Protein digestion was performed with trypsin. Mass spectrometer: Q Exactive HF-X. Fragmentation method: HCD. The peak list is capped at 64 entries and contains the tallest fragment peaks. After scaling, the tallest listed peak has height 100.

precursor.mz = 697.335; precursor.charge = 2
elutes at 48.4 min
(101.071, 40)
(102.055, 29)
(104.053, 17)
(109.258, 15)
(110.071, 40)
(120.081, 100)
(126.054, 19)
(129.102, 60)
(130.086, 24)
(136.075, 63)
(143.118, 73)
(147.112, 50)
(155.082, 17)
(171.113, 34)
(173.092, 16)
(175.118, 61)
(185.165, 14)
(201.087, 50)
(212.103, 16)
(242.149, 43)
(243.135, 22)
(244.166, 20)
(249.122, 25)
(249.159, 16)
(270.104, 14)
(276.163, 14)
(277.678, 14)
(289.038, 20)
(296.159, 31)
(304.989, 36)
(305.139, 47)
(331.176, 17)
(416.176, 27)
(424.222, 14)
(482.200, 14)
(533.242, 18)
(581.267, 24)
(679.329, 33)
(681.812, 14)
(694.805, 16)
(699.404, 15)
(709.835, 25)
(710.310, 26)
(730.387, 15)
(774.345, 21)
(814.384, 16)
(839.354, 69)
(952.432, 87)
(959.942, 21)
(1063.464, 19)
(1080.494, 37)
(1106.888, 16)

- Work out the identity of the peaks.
  Q immonium at 101.071; a1 at 102.055; Y immonium at 136.075; a2 at 173.092; y1 at 175.118; b2 at 201.087; b3-H2O at 296.159; b4-H2O at 424.222; y4 at 581.267; y5 at 710.310; y6 at 839.354; y7 at 952.432; y8-NH3 at 1063.464; y8 at 1080.494

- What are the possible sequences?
  EALQLEENEYR, very high, 99%

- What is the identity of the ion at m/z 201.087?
  m/z 201.087 is b2: the first 2 residues (EA), charge 1+.

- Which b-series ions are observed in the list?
  b2.